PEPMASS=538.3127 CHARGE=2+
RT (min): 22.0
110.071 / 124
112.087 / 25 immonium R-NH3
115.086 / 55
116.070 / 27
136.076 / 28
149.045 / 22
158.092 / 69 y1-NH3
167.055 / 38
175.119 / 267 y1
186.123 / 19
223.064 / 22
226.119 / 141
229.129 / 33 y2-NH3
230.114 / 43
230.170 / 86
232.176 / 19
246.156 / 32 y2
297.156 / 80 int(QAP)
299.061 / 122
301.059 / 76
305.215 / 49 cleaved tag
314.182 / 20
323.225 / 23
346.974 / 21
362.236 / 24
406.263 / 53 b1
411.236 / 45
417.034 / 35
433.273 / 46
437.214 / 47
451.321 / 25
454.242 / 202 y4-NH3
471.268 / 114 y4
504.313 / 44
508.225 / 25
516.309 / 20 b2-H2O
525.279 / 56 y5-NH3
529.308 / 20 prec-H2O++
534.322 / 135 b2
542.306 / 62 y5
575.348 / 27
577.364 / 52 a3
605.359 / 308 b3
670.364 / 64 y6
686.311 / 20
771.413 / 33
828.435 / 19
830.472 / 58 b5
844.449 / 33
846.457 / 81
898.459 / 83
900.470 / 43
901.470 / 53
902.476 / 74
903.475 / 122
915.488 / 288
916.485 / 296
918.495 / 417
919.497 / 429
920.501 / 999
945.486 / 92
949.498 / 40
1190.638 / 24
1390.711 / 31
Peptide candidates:
  [TMTpro]-TQAPQAR, 98%
Chemical formula: C39[13C]7H79N13[15N]2O14; Theoretical neutral mass: 1074.6106 Da; Precursor error: +0.2 ppm; Protein: Pleckstrin homology domain-containing family H member 2 (Plekhh2, Q8C115); Protein positions: 1465-1471; Species: Mus musculus; Observed mass: 1074.611 Da; Order taken from the database: P4-Q5

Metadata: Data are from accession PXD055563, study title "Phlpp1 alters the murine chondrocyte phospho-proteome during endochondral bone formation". The sample was prepared from Mus musculus. Conditions of this sample: material: chondrocytes; extract: total protein (unenriched); fraction: 07. The proteins underwent trypsin digestion. Acquired on Orbitrap Fusion Lumos.